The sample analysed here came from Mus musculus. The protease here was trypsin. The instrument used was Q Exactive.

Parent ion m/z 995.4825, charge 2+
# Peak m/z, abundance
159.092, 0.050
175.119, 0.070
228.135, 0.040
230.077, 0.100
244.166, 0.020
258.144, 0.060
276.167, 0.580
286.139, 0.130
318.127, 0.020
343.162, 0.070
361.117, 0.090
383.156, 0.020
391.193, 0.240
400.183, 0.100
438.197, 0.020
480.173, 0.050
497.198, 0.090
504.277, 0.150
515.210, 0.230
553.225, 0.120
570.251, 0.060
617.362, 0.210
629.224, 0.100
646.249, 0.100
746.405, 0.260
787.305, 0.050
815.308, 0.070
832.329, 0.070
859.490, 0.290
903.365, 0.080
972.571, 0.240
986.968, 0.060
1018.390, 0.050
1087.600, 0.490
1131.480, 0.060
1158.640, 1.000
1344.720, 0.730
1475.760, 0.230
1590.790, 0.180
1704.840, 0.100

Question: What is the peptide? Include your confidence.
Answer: DGLNDMWADLLELIDTR (confidence 99%)

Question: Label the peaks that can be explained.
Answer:
175.119: y1
276.167: y2
391.193: y3
504.277: y4
617.362: y5
746.405: y6
859.490: y7
972.571: y8
1087.600: y9
1158.640: y10
1344.720: y11
1475.760: y12
1590.790: y13
1704.840: y14
286.139: b3
400.183: b4
515.210: b5
646.249: b6
832.329: b7
903.365: b8
1018.390: b9
1131.480: b10
383.156: b4-NH3
497.198: b5-H2O
629.224: b6-NH3
815.308: b7-NH3
258.144: a3
986.968: prec-NH3^2
228.135: int(LN)
230.077: int(ND)
318.127: int(MW)
343.162: int(LND)
361.117: int(NDM)
159.092: W immonium